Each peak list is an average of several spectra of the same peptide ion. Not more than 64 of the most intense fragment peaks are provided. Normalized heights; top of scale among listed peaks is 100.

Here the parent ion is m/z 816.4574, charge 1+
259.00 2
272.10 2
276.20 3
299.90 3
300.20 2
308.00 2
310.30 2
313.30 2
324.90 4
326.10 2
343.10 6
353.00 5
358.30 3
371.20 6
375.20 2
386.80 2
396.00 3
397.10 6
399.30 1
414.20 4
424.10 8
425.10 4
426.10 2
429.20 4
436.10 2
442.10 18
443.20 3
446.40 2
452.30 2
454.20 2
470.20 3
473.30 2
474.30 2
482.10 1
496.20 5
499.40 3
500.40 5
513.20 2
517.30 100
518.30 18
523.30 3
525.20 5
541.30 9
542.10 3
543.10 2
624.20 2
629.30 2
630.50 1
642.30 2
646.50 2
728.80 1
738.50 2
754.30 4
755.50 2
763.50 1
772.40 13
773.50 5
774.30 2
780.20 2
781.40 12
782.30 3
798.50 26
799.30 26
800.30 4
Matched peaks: 424.10 -> b5-H2O+ | 442.10 -> b5+ | 443.20 -> b5+ 13C | 517.30 -> y5+ | 518.30 -> y5+ 13C | 541.30 -> b6+ | 798.50 -> precursor-H2O+ | 799.30 -> precursor-NH3+
Suggested sequence: AVEAAVTR [0.99]
Mods: none
Elemental formula: C34H61N11O12
Calculated monoisotopic mass: 815.4501 Da
Protein: DnaA initiator-associating protein DiaA (diaA, P66817)
Residues: 128-135
Organism: Escherichia coli

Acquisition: The sample originates from Escherichia coli. Fragmentation: CID. Low-resolution MS/MS; allow 0.5 m/z on fragment masses.